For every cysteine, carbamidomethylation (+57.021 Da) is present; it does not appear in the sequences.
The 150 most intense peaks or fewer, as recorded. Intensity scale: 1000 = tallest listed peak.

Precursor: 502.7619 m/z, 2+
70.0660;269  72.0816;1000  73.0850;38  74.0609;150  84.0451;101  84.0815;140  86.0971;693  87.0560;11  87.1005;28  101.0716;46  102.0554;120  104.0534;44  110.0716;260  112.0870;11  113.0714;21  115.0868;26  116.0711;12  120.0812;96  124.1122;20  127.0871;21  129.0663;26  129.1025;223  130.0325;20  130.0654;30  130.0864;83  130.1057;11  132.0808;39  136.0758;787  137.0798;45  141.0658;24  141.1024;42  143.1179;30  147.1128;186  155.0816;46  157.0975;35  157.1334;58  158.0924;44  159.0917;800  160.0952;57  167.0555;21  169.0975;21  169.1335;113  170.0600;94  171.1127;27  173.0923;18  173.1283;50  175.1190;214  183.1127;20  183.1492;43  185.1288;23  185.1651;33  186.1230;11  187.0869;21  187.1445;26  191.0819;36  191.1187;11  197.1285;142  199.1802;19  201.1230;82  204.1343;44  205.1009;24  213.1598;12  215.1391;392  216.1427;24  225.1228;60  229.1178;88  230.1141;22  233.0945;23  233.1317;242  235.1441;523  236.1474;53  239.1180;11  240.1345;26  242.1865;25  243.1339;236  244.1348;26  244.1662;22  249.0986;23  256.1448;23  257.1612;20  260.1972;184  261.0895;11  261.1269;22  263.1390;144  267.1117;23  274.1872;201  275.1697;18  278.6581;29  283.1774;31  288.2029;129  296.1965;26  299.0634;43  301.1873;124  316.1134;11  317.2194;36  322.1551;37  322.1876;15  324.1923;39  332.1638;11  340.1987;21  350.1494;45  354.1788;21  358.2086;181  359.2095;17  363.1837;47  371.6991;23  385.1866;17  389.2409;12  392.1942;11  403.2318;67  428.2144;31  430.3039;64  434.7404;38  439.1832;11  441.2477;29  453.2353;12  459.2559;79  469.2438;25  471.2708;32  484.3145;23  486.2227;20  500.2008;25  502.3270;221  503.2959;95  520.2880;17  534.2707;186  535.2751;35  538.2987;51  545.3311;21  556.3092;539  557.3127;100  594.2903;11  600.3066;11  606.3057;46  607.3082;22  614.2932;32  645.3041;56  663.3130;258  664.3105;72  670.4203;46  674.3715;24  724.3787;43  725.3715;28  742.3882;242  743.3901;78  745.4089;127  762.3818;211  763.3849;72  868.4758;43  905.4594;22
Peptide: VYWPTGPGK
Match probability: 0.99
Mods: none; Elemental formula: C49H69N11O12; Calculated monoisotopic mass: 1003.5127 Da; Cleavages seen: 8 of 8; Neutral mass: 1003.509 Da
Annotation: 70.07 imm(P), 72.08 imm(V), 73.09 imm(V) isotope, 74.06 imm(T), 84.08 imm(K-NH3), 127.09 int. GP-CO, 129.10 y1-H2O, 130.09 y1-NH3, 136.08 imm(Y), 137.08 imm(Y) isotope, 147.11 y1, 155.08 int. GP, 159.09 imm(W), 160.10 imm(W) isotope, 186.12 y2-H2O, 204.13 y2, 235.14 a2, 236.15 a2 isotope, 263.14 b2, 278.66 y6++, 283.18 y3-H2O, 301.19 y3, 322.16 int. YW-CO, 340.20 y4-H2O, 350.15 int. YW, 358.21 y4, 359.21 y4 isotope, 363.18 y7-NH3++, 371.70 y7++, 385.19 int. WPT, 441.25 y5-H2O, 459.26 y5, 538.30 y6-H2O, 556.31 y6, 557.31 y6 isotope, 724.38 y7-H2O, 742.39 y7, 743.39 y7 isotope, 905.46 y8
Likely also present: M[Oxidation]IAEDLGIK/2 at m/z 503.27, with 260.20 y2, 261.13 b2, 317.22 y3, 332.16 b3, 430.30 y4, 545.33 y5, 674.37 y6, 745.41 y7

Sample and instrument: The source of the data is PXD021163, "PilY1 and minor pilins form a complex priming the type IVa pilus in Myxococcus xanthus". Sample species: Myxococcus xanthus DK 1622. enzyme=trypsin. Spectrometer: Q Exactive.